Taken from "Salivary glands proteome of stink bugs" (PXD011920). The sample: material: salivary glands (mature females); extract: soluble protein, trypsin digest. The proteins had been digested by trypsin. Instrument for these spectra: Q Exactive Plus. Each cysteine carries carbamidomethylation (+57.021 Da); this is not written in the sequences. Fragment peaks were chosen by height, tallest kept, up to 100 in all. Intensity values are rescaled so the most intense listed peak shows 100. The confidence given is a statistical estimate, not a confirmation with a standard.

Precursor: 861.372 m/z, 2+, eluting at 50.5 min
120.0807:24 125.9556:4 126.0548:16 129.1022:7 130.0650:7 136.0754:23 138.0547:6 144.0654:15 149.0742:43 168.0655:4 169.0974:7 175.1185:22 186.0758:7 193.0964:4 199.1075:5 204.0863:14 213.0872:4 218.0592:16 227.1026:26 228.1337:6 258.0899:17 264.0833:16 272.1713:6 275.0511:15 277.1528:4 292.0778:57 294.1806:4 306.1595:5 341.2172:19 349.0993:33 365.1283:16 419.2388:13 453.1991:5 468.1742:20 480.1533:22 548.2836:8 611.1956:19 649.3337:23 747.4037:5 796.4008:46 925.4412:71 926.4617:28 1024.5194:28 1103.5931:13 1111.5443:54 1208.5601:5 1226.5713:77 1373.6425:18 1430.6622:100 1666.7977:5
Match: MCGFDSVEFTELMR [firm]
Molecular formula: C73H112N18O24S3 | Theoretical neutral mass: 1720.7259 Da | Share of listed intensity explained: 67% | Bond coverage: 12 of 13 | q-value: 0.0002 | Order not fixed by the main ion series: M1-C2
Peak assignments: {"1430.6622": "y12", "1226.5713": "y10", "925.4412": "y7", "292.0778": "b2", "1111.5443": "y9", "796.4008": "y6", "349.0993": "b3", "1024.5194": "y8", "120.0807": "imm(F)", "649.3337": "y5", "480.1533": "int. CGFD", "175.1185": "y1", "611.1956": "b5", "1373.6425": "y11", "264.0833": "a2", "365.1283": "int. CGF", "218.0592": "int. CG", "419.2388": "y3", "548.2836": "y4", "306.1595": "y2", "1208.5601": "y10-H2O"}